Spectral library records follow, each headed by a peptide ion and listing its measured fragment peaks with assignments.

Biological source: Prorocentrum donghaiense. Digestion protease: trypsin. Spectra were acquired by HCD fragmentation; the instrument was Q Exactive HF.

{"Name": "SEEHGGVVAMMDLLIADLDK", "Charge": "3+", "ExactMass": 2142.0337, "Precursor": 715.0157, "moz": [102.06,104.05,110.07,120.08,127.09,129.10,130.09,136.08,147.11,157.13,171.11,173.13,175.09,185.13,187.07,199.18,201.12,203.08,226.12,227.18,229.12,235.09,235.14,244.13,247.07,262.14,263.09,300.15,342.20,344.14,360.16,375.22,378.11,385.25,413.24,415.18,449.15,455.29,473.24,483.18,490.25,526.32,528.27,540.20,561.29,597.22,641.35,668.30,674.37,696.29,767.35,787.45,795.36,838.40,848.38,866.40,898.38,900.54,969.45,997.44,1015.56,1146.60,1243.50,1356.59], "RelativeIntensity": [5,100,6,10,6,19,11,15,28,5,4,5,11,8,6,18,22,14,6,16,23,6,7,6,24,47,5,30,19,7,14,35,27,6,15,14,12,5,6,10,43,7,10,6,75,15,6,15,92,43,12,55,52,5,5,86,6,18,4,40,31,13,38,8], "label": ["immonium E","immonium M","immonium H","","","y1-H2O+","y1-NH3+","","y1+","int IA-CO","int VA","","int AM-CO","int IA","int AD","int LL-CO","int DL-CO","int AM","","int LL","int DL","int MM-CO","","y2-H2O+","int MD","y2+","int MM","int IAD","int DLL","int DLD","int MDL","y3+","int MMD","","int LIAD","int ADLD","int AMMD","int DLLI","int MDLL","b4+","y4+","","","b5+","y5+","b6+","","a7+","y6+","b7+","","y7+","b8+","a9+","b9-H2O+","b9+","","y8+","a10+","b10+","y9+","y10+","b12+","b13+"]}
How sure: very strong, 99%

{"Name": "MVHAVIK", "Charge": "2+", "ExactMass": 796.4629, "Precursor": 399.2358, "moz": [104.05,110.07,112.09,120.08,129.10,130.09,147.11,157.88,158.10,169.13,171.11,175.12,181.11,185.16,199.18,203.12,209.10,217.14,226.12,227.17,231.11,233.13,237.13,260.19,267.91,290.16,304.39,308.17,354.18,359.26,368.17,421.25,430.30,439.21,443.26,500.28,513.35,536.27,538.28,567.36,571.32,572.31,601.37,659.34,666.42,684.40], "RelativeIntensity": [52,61,5,27,70,43,67,4,41,21,7,8,5,3,61,100,42,6,14,15,5,4,6,16,4,21,8,52,8,6,26,23,25,20,9,7,5,6,21,31,55,5,4,6,8,9], "label": ["immonium M","immonium H","","","y1-H2O+","y1-NH3+","y1+","","","","int AV","","int HA-CO","","","a2+","int HA","","","","b2+","","int VH","y2+","","","","int VHA","","y3+","b3+","int HAVI","y4+","b4+","","","","","b5+","y5+","","","","","y6+",""]}
How sure: strong, 90%

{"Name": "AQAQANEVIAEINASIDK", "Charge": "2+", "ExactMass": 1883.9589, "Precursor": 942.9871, "moz": [101.07,129.10,130.09,147.11,166.05,172.11,183.08,186.09,200.10,217.08,226.12,229.12,244.09,262.14,270.11,271.14,288.17,304.38,311.13,312.15,315.13,328.16,330.17,342.17,343.16,355.20,364.16,366.14,375.22,382.17,383.17,399.20,414.20,426.16,462.26,470.23,496.25,527.26,533.29,550.22,567.25,595.32,596.26,613.29,647.33,656.30,681.35,696.30,713.32,760.42,889.47,890.46,960.50,1073.58,1074.57,1114.49,1115.49,1116.49,1172.65,1244.53,1301.69,1415.75,1469.69,1486.77], "RelativeIntensity": [9,10,3,9,5,4,33,3,100,5,4,20,4,13,3,40,8,6,9,19,3,4,14,7,4,3,4,8,9,16,3,5,4,5,18,10,5,9,9,4,3,4,4,3,29,4,5,12,4,19,15,4,46,50,17,3,4,4,25,4,12,22,3,14], "label": ["immonium Q","y1-H2O+","y1-NH3+","y1+","","a2+","b2-NH3+","int AN","b2+","","","int EV","int NE","y2+","","b3+","","","","","int ANE","int QAQ","","","int NEV","","","","y3+","b4-NH3+","","b4+","int ANEV","","y4+","b5+","","","y5+","","b6-NH3+","","","","y6+","","","b7-NH3+","b7+","y7+","y8+","","y9+","y10+","","","","","y11+","","y12+","y13+","","y14+"]}
How sure: very strong, 99%

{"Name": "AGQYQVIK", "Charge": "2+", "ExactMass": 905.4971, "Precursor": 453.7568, "moz": [101.07,102.06,104.05,110.07,115.09,120.08,127.09,129.07,129.10,130.09,131.08,136.08,141.10,143.08,146.09,147.11,155.08,155.12,157.10,157.13,158.09,159.08,167.09,169.06,169.10,169.13,173.13,175.12,178.06,183.11,185.16,186.09,195.09,199.18,201.12,217.14,228.13,233.16,242.19,245.13,247.11,255.15,257.12,260.20,292.13,307.13,359.26,373.22,391.20,403.16,470.30,487.32,502.23,543.32,554.34,650.39,662.35,693.37,701.34,706.38,761.42,764.39,792.38,835.46], "RelativeIntensity": [61,7,15,44,15,58,6,41,100,50,9,57,12,8,11,82,11,8,9,11,8,16,7,10,8,16,15,30,7,9,17,20,15,13,14,12,6,8,8,8,9,6,12,32,30,7,18,6,20,17,9,10,7,7,7,32,8,7,8,10,8,7,6,13], "label": ["a2+","","","","","","","b2+","y1-H2O+","y1-NH3+","","immonium Y","","","","y1+","","","","","","","","","","","","","","","","","","","","","","","y2-H2O+","","","","b3+","y2+","","","y3+","","int YQV","b4-NH3+","y4-NH3+","y4+","","","","y5+","","","","","y6-NH3+","","","y7+"]}
How sure: very strong, 99%

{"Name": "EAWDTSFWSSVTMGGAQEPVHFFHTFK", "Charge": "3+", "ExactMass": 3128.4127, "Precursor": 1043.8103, "moz": [120.08,129.10,130.06,132.08,147.11,155.08,159.09,171.08,173.09,183.08,187.09,201.09,217.08,258.13,268.09,274.12,285.09,286.10,294.18,302.11,318.15,334.15,341.16,343.14,357.18,368.12,369.15,373.15,375.19,385.15,386.13,387.17,395.23,403.16,417.17,421.19,433.17,438.18,456.18,474.20,484.18,502.19,532.29,567.22,585.23,603.24,636.24,637.25,654.25,672.25,679.36,801.39,819.33,826.42,866.91,917.44,963.48,1010.49,1054.00,1147.05,1159.60,1288.64,1601.78,1833.87], "RelativeIntensity": [11,6,10,6,6,6,100,3,12,7,15,10,10,5,4,4,11,6,6,18,4,5,5,5,4,4,13,6,4,6,4,6,11,8,4,4,4,4,4,4,8,5,10,3,11,5,8,5,6,3,8,4,3,7,3,7,9,4,8,6,19,4,9,3], "label": ["immonium F","y1-H2O+","","","y1+","","immonium W","","a2+","b2-H2O+","","b2+","int DT","","","int WS","","","y2+","int WD","","int FW","","","","","b3-H2O+","int AWD","","int WDT-H2O","","b3+","y3+","int WDT","","int SFW","","","","a4+","b4-H2O+","b4+","y4+","","b5-H2O+","b5+","","","","b6-H2O+","y5+","y14++","b7-H2O+","y6+","y15++","y16++","y7+","y18++","y19++","y20++","y9+","y10+","y14+","y16+"]}
How sure: very strong, 99%